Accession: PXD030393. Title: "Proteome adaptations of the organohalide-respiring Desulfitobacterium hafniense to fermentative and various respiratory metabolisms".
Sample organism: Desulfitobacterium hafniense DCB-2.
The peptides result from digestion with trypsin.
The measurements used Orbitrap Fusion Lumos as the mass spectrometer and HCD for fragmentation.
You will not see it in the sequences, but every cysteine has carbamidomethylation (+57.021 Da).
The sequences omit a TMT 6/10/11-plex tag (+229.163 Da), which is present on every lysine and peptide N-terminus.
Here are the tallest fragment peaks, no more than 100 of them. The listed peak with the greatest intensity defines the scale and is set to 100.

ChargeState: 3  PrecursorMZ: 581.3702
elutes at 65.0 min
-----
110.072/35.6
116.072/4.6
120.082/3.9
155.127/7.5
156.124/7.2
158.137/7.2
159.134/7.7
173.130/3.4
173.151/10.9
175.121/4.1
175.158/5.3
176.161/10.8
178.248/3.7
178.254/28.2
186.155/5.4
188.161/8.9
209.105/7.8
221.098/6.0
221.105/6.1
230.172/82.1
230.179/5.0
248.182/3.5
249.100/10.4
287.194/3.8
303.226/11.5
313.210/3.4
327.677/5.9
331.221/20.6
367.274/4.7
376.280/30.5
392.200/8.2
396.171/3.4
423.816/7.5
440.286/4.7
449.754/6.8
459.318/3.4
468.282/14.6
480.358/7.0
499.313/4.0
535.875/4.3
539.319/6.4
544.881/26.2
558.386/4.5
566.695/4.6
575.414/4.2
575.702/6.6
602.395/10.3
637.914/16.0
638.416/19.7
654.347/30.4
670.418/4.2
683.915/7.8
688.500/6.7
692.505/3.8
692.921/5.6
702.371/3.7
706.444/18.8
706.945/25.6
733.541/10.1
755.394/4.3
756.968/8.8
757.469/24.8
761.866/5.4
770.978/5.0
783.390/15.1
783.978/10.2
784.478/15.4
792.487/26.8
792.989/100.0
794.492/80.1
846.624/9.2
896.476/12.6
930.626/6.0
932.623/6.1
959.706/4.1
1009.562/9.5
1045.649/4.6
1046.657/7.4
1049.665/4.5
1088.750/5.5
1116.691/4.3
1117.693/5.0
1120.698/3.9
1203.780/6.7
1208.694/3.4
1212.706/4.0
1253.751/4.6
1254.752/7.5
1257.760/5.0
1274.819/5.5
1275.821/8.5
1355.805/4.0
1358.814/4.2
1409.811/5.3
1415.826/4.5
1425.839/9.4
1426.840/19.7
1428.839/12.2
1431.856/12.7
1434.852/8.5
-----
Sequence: THADEILKK, 0.99
Formula: C70[13C]12H139N16[15N]3O21 | Precursor mass error: +10.4 ppm | Bonds covered: 8 of 8 | Protein: Transcriptional regulator, MerR family (Dhaf_2100, B8FRZ8) | Position in protein: 130-138 | Precursor neutral mass: 1741.089 Da | Order not fixed by the main ion series: none
What each peak is:
| m/z | ion |
|---|---|
| 110.072 | imm. H |
| 230.172 | tag ion |
| 303.226 | a1 |
| 327.677 | b4^2 |
| 331.221 | b1 |
| 367.274 | y2^2 |
| 376.280 | y1 |
| 392.200 | b5^2 |
| 423.816 | y3^2 |
| 440.286 | a2 |
| 468.282 | b2 |
| 480.358 | y4^2 |
| 535.875 | y5-18^2 |
| 539.319 | b3 |
| 544.881 | y5^2 |
| 602.395 | y6^2 |
| 637.914 | y7^2 |
| 638.416 | y7^2 M+1 |
| 654.347 | b4 |
| 683.915 | b8^2 |
| 706.444 | y8^2 |
| 706.945 | y8^2 M+1 |
| 733.541 | y2 |
| 755.394 | a5 |
| 783.390 | b5 |
| 846.624 | y3 |
| 896.476 | b6 |
| 959.706 | y4 |
| 1009.562 | b7 |
| 1088.750 | y5 |
| 1203.780 | y6 |
| 1274.819 | y7 |
| 1275.821 | y7 M+1 |